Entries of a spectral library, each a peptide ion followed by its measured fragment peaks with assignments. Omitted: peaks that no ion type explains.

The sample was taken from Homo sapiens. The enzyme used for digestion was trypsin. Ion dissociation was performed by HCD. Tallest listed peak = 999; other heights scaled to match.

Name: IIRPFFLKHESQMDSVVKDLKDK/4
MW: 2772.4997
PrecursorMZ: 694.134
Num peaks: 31
120.081 246 immonium F
129.103 955 y1-H2O
130.087 202 y1-NH3
147.113 285 y1
199.181 186 a2
262.140 266 y2
373.728 100 y6 2+
503.322 293 y4
516.312 360 y9 2+
567.856 380 b9-H2O 2+
586.961 628 y15 3+
618.346 378 y5
641.377 306 b10 2+
689.634 776 parent-H2O 4+
689.880 751 parent-NH3 4+
690.131 999 parent-NH3 4+ isotope
746.443 491 y6
746.890 226 y13 2+
757.741 96 b19 3+
758.075 225 b19 3+ isotope
774.470 96 b6
811.408 257 y14 2+
845.521 362 y7
871.957 436 b14 2+
876.469 277 b22 3+
879.934 285 y15 2+
880.437 454 y15 2+ isotope
887.549 316 b7
915.467 286 b15 2+
965.014 393 b16 2+
1014.549 223 b17 2+
Assignment confidence: high

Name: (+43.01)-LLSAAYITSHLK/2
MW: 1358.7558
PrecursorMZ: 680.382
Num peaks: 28
110.071 56 immonium H
129.102 549 a1
136.076 124 immonium Y
147.113 181 y1
157.097 996 b1
201.124 117 internal LS
242.186 47 a2
260.196 54 y2
270.181 779 b2
272.160 204 internal LSA
339.203 521 b3-H2O
357.214 222 b3
397.256 136 y3
410.240 635 b4-H2O
428.248 235 b4
484.285 200 y4
499.286 320 b5
545.794 174 y10 2+
585.334 338 y5
602.341 158 y11 2+
602.842 194 y11 2+ isotope
662.351 49 b6
698.417 418 y6
861.481 721 y7
932.519 781 y8
1003.555 512 y9
1090.590 999 y10
1203.668 208 y11
Assignment confidence: fairly high